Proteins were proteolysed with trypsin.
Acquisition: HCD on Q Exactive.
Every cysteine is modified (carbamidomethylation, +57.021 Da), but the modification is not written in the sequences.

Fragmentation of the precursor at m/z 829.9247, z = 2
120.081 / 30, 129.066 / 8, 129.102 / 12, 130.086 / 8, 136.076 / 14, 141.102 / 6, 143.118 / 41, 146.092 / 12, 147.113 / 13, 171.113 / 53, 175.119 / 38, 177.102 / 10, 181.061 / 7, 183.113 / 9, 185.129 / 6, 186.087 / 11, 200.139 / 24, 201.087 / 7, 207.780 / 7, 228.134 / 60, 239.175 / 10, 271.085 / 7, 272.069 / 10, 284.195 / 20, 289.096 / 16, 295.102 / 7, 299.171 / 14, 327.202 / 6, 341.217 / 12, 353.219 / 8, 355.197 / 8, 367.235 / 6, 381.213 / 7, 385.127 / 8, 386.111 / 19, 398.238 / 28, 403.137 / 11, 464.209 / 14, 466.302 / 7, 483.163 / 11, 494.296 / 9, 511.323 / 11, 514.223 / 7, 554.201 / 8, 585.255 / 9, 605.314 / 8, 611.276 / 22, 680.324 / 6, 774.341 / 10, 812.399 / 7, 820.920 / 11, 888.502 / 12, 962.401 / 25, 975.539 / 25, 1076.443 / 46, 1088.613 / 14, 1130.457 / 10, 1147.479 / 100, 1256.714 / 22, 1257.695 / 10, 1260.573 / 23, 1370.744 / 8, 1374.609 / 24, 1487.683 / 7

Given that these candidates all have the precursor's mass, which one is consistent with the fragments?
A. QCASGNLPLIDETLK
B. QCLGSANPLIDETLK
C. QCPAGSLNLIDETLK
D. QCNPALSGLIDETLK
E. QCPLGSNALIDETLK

D

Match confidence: 99%
Labelled peaks: 129.102 is y1-H2O, 130.086 is y1-NH3, 147.113 is y1, 271.085 is b2-H2O, 272.069 is b2-NH3, 284.195 is int GLI, 289.096 is b2, 385.127 is b3-H2O, 386.111 is b3-NH3, 403.137 is b3, 483.163 is b4-NH3, 554.201 is b5-NH3, 605.314 is y5, 820.920 is precursor-H2O++, 888.502 is y8, 975.539 is y9, 1088.613 is y10, 1256.714 is y12, 1370.744 is y13